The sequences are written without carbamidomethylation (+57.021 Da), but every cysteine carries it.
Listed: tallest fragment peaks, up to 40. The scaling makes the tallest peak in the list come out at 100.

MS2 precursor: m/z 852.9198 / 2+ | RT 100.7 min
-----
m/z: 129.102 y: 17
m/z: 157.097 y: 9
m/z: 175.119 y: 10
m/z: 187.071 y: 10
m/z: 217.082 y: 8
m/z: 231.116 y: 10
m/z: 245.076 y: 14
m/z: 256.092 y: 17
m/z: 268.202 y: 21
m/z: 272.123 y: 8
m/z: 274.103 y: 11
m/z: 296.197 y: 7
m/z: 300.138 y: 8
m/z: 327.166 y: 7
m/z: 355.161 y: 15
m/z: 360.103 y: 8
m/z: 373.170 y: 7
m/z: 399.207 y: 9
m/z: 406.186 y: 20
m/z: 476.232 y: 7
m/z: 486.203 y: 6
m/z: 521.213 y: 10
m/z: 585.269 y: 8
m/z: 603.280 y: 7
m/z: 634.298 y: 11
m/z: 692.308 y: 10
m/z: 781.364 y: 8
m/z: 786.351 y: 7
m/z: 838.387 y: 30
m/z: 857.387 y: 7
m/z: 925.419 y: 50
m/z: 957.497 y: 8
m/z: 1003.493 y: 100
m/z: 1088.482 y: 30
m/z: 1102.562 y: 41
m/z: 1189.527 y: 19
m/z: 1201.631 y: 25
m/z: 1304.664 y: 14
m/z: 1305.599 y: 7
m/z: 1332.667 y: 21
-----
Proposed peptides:
1) GESVMVVPTLSEEEAK, 99%
Mods: none
Calculated mass: 1703.8288 Da
Matched intensity: 51%
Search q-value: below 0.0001
Source protein: Peroxiredoxin-6 (Prdx6, O08709)
Position in protein: 184-199
Species: Mus musculus
Precursor neutral mass: 1703.825 Da
Order not shown by the fragments: G1-E2, P8-L10, S11-E12, E13-K16
Marked peaks:
129.10 → y1-18
187.07 → b2
217.08 → int(ES)
231.12 → int(VM)
256.09 → b3-18
274.10 → b3
296.20 → int(VVP)
355.16 → b4-18
373.17 → b4
476.23 → y4
486.20 → b5-18
585.27 → b6-18
603.28 → b6
692.31 → y6
1003.49 → y9
1102.56 → y10
1201.63 → y11
1332.67 → y12

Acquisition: The origin of the sample is Mus musculus. Conditions of this sample: genotype: wild type. The digesting enzyme was trypsin. Measured on Q Exactive Plus (HCD).